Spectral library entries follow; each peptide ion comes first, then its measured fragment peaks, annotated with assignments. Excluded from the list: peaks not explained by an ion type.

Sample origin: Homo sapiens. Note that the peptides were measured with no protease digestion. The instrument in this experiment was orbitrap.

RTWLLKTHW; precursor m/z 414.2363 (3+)
1) 86.097 0.77 = imm L/I
2) 110.071 0.17 = imm H
3) 159.091 0.46 = imm W
4) 205.097 0.18 = y1
5) 239.114 0.16 = internal-TH
6) 342.155 0.26 = y2
7) 416.238 0.24 = a3
8) 443.204 0.16 = y3
9) 444.234 0.46 = b3
10) 529.323 0.37 = a4
11) 557.319 0.55 = b4
12) 571.297 0.26 = y4
13) 670.403 0.15 = b5
14) 684.381 0.33 = y5
15) 798.499 0.08 = b6
16) 1008.606 0.65 = a8
17) 1018.590 0.16 = b8-H2O
18) 1036.602 0.79 = b8
19) 1240.685 1.00 = parent
P(correct): 99%